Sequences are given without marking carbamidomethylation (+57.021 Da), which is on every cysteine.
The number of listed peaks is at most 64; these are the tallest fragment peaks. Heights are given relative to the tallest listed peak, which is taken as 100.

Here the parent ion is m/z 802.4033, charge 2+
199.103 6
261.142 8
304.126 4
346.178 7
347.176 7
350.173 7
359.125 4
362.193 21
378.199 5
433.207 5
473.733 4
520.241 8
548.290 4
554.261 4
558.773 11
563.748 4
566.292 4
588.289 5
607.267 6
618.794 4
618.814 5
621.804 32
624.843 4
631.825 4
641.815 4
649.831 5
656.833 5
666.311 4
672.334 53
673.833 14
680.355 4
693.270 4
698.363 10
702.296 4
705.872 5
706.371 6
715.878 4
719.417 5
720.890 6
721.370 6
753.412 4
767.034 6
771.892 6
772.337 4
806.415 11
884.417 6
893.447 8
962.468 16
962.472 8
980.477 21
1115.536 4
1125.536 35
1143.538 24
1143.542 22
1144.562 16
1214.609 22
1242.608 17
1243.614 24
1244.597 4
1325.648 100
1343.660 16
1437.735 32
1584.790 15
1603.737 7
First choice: RLYNTASSSYVTLE (85%); alternatively something unlisted (15%)
Modified residues: none
Molecular formula: C70H110N18O25
Calculated mass: 1602.7890 Da
Cleavages seen: 6 of 13
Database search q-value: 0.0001
Protein match: Methyl-accepting chemotaxis protein (CCNA_00543, A0A0H3C4X3)
Neutral mass: 1602.792 Da
Peptide ends: one end was not made by the enzyme
Assigned peaks:
y2+ 261.142
SYV internal 350.173
y3+ 362.193
b11++ 621.804
b12++ 672.334
b7+ 806.415
b8+ 893.447
b9-H2O+ 962.468
b9+ 980.477
b10-H2O+ 1125.536
b10+ 1143.542
a11+ 1214.609
b11+ 1242.608
b11+ isotope 1243.614
b12-H2O+ 1325.648
b12+ 1343.660

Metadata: Sample organism: Caulobacter vibrioides NA1000. Sample details: strain: NA1000; medium: PYE. Protein digestion was performed with trypsin. The instrument in this experiment was timsTOF Pro.